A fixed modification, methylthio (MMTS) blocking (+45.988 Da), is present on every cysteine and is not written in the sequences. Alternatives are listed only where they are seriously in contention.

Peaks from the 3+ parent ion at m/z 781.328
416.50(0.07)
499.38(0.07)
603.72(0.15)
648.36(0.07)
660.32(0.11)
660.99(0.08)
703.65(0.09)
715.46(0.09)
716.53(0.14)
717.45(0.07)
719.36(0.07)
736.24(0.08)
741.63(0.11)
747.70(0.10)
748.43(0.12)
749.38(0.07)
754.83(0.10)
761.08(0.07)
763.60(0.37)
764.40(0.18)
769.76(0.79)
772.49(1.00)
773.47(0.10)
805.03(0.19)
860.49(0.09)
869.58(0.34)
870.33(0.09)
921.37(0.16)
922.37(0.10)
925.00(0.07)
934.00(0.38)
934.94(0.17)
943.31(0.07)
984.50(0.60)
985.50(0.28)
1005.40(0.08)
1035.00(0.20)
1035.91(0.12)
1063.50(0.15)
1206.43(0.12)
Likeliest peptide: TN[Deamidated]GTTEENESEEVSDACPVKR
ID confidence: good
Share of listed intensity explained: 35%
Cleavages seen: 11 of 20
Protein: Gelsolin-related protein (BEMITA_LOCUS9370, A0A7S5HGL8)
Species: Bemisia tabaci
Measured neutral mass: 2340.962 Da
Order not fixed by the main ion series: T1-N2, N8-V13, P18-R21
Identified fragments:
y4 499.38
y5 648.36
y6 719.36
y8 921.37
y14++ 805.03
y15++ 869.58
y16++ 934.00
y17++ 984.50
y18++ 1035.00
y19++ 1063.50
b14++ 754.83
y15-H2O++ 860.49
y16-H2O++ 925.00
y13++ or y20+++ 747.70

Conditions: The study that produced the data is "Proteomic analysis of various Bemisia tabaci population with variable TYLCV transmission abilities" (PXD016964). organism=Bemisia tabaci. Conditions of this sample: material: whole adult insects; medium: cotton seedlings. The digest was prepared with trypsin. The instrument was LTQ Orbitrap Velos. Low-resolution MS/MS; allow 0.5 m/z on fragment masses.